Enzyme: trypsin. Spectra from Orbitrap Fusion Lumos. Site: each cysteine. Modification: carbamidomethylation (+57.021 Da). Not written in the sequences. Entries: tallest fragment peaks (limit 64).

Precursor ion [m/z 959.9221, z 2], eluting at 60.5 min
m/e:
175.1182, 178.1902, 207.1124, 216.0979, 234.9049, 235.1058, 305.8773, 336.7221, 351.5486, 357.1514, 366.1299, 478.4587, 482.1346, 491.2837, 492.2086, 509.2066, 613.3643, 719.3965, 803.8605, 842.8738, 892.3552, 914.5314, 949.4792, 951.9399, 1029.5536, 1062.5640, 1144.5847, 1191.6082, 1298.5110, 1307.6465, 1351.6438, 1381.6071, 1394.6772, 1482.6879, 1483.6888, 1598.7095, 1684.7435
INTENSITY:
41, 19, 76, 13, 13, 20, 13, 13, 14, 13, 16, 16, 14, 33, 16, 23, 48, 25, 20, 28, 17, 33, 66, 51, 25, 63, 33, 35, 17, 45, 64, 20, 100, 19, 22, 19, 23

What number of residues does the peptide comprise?
It contains 16 residues.

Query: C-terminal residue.
Lysine, written K.

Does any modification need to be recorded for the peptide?
No modification to report.

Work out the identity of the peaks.
y4 at 491.28; y6 at 719.40; y8 at 949.48; y9 at 1062.56; y10 at 1191.61; y11 at 1351.64; y12 at 1482.69; y14 at 1684.74; y14(2+) at 842.87; b2 at 235.11; a2 at 207.11; int(YSD) at 366.13; y12+i at 1483.69

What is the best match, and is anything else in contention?
AYSDMCELTEEVSEKK
Posterior probability: 0.99

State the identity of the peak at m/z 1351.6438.
The ion observed at m/z 1351.6438 is y11. It represents the last 11 residues (CELTEEVSEKK), charge 1+.

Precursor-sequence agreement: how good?
Taking 959.9241 as the calculated m/z, the error equals -2.1 ppm.